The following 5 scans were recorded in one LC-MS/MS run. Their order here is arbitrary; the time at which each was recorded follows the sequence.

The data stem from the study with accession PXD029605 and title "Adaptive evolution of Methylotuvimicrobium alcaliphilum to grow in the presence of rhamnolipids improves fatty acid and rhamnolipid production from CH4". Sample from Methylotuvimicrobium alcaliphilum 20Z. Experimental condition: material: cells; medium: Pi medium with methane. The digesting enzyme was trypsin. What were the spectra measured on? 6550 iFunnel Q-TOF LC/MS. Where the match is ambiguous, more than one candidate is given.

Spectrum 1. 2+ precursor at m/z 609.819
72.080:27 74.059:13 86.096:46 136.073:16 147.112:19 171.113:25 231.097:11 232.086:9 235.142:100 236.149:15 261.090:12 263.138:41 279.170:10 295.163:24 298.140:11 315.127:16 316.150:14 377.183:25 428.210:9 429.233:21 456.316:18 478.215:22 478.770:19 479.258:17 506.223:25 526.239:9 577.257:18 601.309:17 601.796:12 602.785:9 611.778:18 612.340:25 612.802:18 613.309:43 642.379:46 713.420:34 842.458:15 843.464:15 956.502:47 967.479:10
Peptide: VYNEAGEPVLK
Conf.: high
Labelled peaks: {"y1": 147.11, "y4": 456.32, "y6": 642.38, "y7": 713.42, "y8": 842.46, "y9": 956.50, "b2": 263.14, "b3": 377.18, "b4": 506.22, "b5": 577.26, "a2": 235.14, "p-NH3++": 601.31, "internal NEA": 315.13, "V immonium": 72.08, "L/I immonium": 86.10, "Y immonium": 136.07, "y8 iso1": 843.46}
RT: 11.3 min

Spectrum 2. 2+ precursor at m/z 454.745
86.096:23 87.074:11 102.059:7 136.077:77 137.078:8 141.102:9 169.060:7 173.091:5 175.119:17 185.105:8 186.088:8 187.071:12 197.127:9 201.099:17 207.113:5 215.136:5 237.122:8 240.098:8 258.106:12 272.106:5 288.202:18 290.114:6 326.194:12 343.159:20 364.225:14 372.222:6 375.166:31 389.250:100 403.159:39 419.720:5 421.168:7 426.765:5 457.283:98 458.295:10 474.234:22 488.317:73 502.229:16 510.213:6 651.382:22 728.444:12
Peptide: EGAYVTIR
Conf.: high
Labelled peaks: {"y1": 175.12, "y2": 288.20, "y3": 389.25, "y4": 488.32, "y5": 651.38, "y5++": 326.19, "b2": 187.07, "b3": 258.11, "b4": 421.17, "y3-NH3": 372.22, "b2-H2O": 169.06, "b3-H2O": 240.10, "b4-H2O": 403.16, "b5-H2O": 502.23, "L/I immonium": 86.10, "Y immonium": 136.08}
RT: 10.4 min

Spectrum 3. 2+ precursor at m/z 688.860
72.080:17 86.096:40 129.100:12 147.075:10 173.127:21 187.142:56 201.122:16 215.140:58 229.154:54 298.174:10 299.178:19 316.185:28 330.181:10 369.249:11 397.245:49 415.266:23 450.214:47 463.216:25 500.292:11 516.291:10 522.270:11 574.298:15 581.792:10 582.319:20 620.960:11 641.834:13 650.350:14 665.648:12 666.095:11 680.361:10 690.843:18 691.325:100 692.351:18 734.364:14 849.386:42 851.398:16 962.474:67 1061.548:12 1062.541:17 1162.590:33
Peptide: TITVIDNGIGMSR
Conf.: high
Labelled peaks: {"y4": 450.21, "y7": 734.36, "y8": 849.39, "y9": 962.47, "y10": 1061.55, "y11": 1162.59, "y11++": 581.79, "b2": 215.14, "b3": 316.19, "y10-H2O++": 522.27, "b3-H2O": 298.17, "b4-H2O": 397.25, "a2": 187.14, "internal TV": 201.12, "V immonium": 72.08, "L/I immonium": 86.10}
RT: 27.5 min

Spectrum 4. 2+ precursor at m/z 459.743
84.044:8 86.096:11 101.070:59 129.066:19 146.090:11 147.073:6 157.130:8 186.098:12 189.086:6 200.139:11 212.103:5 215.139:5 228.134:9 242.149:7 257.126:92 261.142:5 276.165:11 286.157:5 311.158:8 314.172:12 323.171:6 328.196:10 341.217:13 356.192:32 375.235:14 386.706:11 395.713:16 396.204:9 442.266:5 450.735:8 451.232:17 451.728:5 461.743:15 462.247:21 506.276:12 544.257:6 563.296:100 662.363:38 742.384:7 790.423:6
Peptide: AGQVGMVTR
Conf.: high
Labelled peaks: {"y2": 276.17, "y3": 375.24, "y4": 506.28, "y5": 563.30, "y6": 662.36, "y7": 790.42, "y7++": 395.71, "b2": 129.07, "b3": 257.13, "b4": 356.19, "b6": 544.26, "y6-NH3++": 323.17, "y7-H2O++": 386.71, "a2": 101.07, "a4": 328.20, "p-H2O++": 450.74, "p-NH3++": 451.23, "internal QV-CO": 200.14, "internal QV": 228.13, "Q-NH3 immonium": 84.04}
RT: 7.1 min

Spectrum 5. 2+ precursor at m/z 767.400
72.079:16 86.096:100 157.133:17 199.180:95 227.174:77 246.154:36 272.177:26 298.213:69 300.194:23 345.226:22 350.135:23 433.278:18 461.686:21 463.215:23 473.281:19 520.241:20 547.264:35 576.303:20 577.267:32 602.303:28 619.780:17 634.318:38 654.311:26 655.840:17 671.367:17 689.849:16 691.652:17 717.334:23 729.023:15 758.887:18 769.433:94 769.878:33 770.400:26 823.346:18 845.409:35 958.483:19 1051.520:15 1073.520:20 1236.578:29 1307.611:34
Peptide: ILAYDLNEEQVAR
Conf.: high
Labelled peaks: {"y2": 246.15, "y3": 345.23, "y4": 473.28, "y7": 845.41, "y8": 958.48, "y9": 1073.52, "y10": 1236.58, "y11": 1307.61, "y11++": 654.31, "b2": 227.17, "b3": 298.21, "b5": 576.30, "b6-H2O": 671.37, "a2": 199.18, "p-NH3++": 758.89, "internal AYD": 350.14, "internal LAYD": 463.22, "V immonium": 72.08, "L/I immonium": 86.10}
RT: 25.3 min